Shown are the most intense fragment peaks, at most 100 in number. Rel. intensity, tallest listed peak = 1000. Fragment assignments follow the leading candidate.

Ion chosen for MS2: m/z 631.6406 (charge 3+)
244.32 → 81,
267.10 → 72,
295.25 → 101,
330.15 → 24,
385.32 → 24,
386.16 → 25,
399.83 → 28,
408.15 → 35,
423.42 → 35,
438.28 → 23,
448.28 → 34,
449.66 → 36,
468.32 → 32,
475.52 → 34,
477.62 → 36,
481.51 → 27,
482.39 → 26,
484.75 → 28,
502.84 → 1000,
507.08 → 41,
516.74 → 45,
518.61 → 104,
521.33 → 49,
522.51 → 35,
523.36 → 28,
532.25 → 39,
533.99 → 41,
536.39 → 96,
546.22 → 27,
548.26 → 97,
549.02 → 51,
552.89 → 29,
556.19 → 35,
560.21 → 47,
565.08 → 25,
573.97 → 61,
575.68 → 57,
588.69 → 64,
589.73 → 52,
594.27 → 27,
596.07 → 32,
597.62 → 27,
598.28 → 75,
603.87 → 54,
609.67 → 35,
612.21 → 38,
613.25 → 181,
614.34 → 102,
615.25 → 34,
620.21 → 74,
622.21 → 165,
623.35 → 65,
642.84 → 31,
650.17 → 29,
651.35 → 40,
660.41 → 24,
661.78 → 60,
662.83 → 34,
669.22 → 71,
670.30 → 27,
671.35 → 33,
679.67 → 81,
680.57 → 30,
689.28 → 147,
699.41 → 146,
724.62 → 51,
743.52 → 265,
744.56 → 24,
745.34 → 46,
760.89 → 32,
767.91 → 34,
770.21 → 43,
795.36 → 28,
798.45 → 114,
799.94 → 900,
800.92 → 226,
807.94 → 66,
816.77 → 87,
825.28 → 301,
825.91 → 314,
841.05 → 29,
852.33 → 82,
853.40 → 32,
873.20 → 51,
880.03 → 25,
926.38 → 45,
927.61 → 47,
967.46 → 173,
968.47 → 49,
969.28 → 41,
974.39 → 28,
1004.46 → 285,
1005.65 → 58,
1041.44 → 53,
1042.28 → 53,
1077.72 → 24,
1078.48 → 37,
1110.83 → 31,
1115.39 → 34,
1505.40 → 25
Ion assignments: 244.32 -> y2+ +PK, 689.28 -> y6+, 852.33 -> y7+ +Y, 967.46 -> y8+ +D, 548.26 -> y9++ +Q, 679.67 -> y11++ +YV, 536.39 -> b4+, 699.41 -> b5+ +Y, 798.45 -> b6+ +V, 521.33 -> b8++ +QD, 767.91 -> b12++, 825.28 -> b13++ +D, 816.77 -> b13-H2O++ or b13-NH3++, 853.40 -> y7+ isotope, 968.47 -> y8+ isotope
Best hit: KFFIYVQDYNESDPK (very high, 99%)
Calculated mass: 1891.8992 Da
Error: +0.4 ppm
Bonds covered: 8 of 14
Measured neutral mass: 1891.900 Da
Order not shown by the fragments: K1-I4, N10-S12, P14-K15

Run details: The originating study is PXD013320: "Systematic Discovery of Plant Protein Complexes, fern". Origin (species): Ceratopteris richardii. Frozen fronds powdered, extracted in Tris/NaCl/NP40 buffer, fractionated by SEC (BioSep SEC-s4000), SP3 bead digestion with trypsin, C18 desalting, Orbitrap Fusion data-dependent CID, 75 min gradient. Conditions of this sample: run type: fraction series; material: frond extract; extract: native extract, size exclusion chromatography. The proteins underwent trypsin digestion. For these measurements the instrument was Orbitrap Fusion. The fragment scans are low resolution (about ±0.5 m/z).